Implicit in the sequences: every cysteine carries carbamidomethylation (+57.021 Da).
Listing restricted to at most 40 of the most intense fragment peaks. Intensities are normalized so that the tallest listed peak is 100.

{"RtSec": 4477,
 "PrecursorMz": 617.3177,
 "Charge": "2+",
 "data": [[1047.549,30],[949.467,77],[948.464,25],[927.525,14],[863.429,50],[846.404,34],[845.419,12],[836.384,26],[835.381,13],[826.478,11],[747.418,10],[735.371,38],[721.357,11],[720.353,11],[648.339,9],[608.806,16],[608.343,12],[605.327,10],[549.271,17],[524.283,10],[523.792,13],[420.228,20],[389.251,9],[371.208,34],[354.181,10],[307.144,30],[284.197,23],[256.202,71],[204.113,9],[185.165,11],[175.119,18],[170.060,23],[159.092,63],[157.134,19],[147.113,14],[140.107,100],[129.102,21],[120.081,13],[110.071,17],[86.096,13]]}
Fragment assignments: imm L/I 86.10, y1-H2O+ 129.10, y1+ 147.11, imm W 159.09, y2+ 307.14, b2-NH3+ 354.18, b2+ 371.21, y3+ 420.23, y8++ 524.28, y4+ 549.27, precursor-NH3++ 608.81, y5+ 648.34, y6+ 735.37, y7-H2O+ 845.42, y7-NH3+ 846.40, y7+ 863.43, y8+ 1047.55
Putative peptide: WK[Propionyl]QSVELCK
Probability correct: 90%
Next best: none
Modifications: propionylation on K2
Theoretical neutral mass: 1232.6223 Da
Matched intensity: 44%
Bonds covered: 8 of 8
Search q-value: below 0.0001

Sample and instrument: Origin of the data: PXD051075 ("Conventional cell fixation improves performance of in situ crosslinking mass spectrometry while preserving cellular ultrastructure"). The study's record names Escherichia coli and Homo sapiens. Experimental condition: strain: A549; material: cells; treatment: 4% formaldehyde fixation; dose: 1 mM labeling reagent; time: 30 min labeling; medium: Ham's F-12K with 10% FBS. Protease used: trypsin. Acquired on Orbitrap Eclipse with HCD.